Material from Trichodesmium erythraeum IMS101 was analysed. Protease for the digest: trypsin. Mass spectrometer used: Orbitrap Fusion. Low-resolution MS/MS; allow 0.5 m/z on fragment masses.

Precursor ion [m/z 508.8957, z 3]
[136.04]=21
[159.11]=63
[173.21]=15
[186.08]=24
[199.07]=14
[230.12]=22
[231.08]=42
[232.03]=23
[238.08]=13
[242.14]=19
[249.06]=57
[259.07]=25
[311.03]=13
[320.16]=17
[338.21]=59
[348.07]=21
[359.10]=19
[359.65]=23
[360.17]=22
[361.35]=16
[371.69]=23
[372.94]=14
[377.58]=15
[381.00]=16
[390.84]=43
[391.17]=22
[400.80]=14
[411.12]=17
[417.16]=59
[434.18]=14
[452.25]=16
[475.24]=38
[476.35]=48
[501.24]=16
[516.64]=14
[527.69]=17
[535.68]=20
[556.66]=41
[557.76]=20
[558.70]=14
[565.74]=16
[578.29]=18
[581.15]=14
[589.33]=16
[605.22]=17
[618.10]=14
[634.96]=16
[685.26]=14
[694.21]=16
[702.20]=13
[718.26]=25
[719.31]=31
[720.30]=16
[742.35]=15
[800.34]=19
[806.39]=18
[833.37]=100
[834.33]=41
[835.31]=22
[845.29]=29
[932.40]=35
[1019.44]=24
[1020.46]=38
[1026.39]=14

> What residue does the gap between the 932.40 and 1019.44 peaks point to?
They sit 87.04 apart, and that matches serine (S) (residue mass 87.03).

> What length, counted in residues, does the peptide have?
12 residues in total.

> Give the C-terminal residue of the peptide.
That is arginine (R).

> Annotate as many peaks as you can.
338.21 y2, 475.24 y3, 238.08 y3(2+), 718.26 y5, 359.65 y5(2+), 833.37 y6, 932.40 y7, 1019.44 y8, 320.16 y2-H2O, 259.07 b2-H2O, 360.17 b3-H2O, 452.25 b8-H2O(2+), 249.06 a2, 417.16 y6(2+) or y10(3+), 136.04 immonium Y, 834.33 y6 M+1

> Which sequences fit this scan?
#1 EFTQSVDNEHYR, high

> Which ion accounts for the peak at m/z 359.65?
The ion y5(2+) accounts for m/z 359.65: the last 5 residues (NEHYR), charge 2+.

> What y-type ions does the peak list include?
y2, y3, y5, y6, y7 and y8.

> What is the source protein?
Uncharacterized protein (Tery_2341, Q112L3), residues 44 to 55.

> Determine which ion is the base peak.
The peak at m/z 833.37 comes from y6, that is, the last 6 residues (DNEHYR), charge 1+.